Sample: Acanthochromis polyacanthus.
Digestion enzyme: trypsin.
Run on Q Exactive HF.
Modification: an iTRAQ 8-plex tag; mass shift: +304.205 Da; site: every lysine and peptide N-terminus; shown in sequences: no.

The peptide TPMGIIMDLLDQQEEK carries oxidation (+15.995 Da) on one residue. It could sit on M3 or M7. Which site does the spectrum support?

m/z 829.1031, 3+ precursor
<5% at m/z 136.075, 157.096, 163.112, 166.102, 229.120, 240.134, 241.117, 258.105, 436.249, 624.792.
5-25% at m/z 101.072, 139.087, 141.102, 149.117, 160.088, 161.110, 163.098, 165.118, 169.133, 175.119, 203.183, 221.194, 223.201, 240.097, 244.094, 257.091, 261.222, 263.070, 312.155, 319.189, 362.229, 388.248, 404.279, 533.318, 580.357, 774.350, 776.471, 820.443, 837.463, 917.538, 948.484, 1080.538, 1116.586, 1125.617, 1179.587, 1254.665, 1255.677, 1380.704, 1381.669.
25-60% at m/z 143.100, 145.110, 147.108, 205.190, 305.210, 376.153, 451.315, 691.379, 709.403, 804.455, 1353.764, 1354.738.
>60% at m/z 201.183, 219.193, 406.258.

Ion(s) b(4)+ at 691.379, b(5)+ at 804.455 and b(6)+ at 917.538: match for M7, no match for M3. Site: M7. Peptide: TPMGIIM[+15.9949]DLLDQQEEK.

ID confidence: 90%
Peaks accounted for:
* 451.315 = y(1)+ +K
* 580.357 = y(2)+ +E
* 709.403 = y(3)+ +E
* 837.463 = y(4)+ +Q
* 1080.538 = y(6)+ +DQ
* 406.258 = b(1)+ +T
* 691.379 = b(4)+ +PMG
* 804.455 = b(5)+ +I
* 917.538 = b(6)+ +I
* 1179.587 = b(8)+ +M[+15.9949]D
* 820.443 = y(4)-NH3+
* 948.484 = y(5)-NH3+
* 376.153 = internal IM[+15.9949]D
* 101.072 = immonium Q
* 305.210 = whole tag